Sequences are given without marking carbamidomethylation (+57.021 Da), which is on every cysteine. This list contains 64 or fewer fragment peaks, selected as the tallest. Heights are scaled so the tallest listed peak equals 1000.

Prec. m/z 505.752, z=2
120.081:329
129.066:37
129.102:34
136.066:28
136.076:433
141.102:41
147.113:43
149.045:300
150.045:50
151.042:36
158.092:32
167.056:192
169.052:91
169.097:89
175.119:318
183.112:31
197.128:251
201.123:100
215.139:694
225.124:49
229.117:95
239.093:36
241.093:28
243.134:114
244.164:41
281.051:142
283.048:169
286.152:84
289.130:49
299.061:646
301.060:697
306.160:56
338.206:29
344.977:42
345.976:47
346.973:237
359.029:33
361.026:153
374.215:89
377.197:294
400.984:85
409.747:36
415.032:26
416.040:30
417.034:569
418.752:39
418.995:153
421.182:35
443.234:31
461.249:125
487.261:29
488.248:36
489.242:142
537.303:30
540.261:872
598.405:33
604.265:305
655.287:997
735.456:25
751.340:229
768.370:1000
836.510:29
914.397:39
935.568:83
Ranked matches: {"EILDYAMR": "99%"}
PTMs: none
Chemical formula: C44H71N11O14S
Intensity explained: 48%
Cleavages seen: 6 of 7
Neutral mass: 1009.489 Da
Residues whose order the peaks leave open: E1-I2
Fragment annotation: y1 at 175.119; y2 at 306.160; y3 at 377.197; y4 at 540.261; y5 at 655.287; y6 at 768.370; b2 at 243.134; y1-NH3 at 158.092; y2-NH3 at 289.130; y6-NH3 at 751.340; b2-H2O at 225.124; b3-H2O at 338.206; a2 at 215.139; int. LD-CO at 201.123; int. LD at 229.117; immonium Y at 136.076

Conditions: Species listed for the study: Spodoptera frugiperda and Trichoplusia ni. Sample details: strain: High Five; material: cells; extract: tryptic peptides, high pH reversed-phase prefractionated; method: MaxQuant Andromeda peak list, HCD FTMS. Cleavage enzyme: trypsin. The software merged each recognised isotope cluster into one peak at charge 1.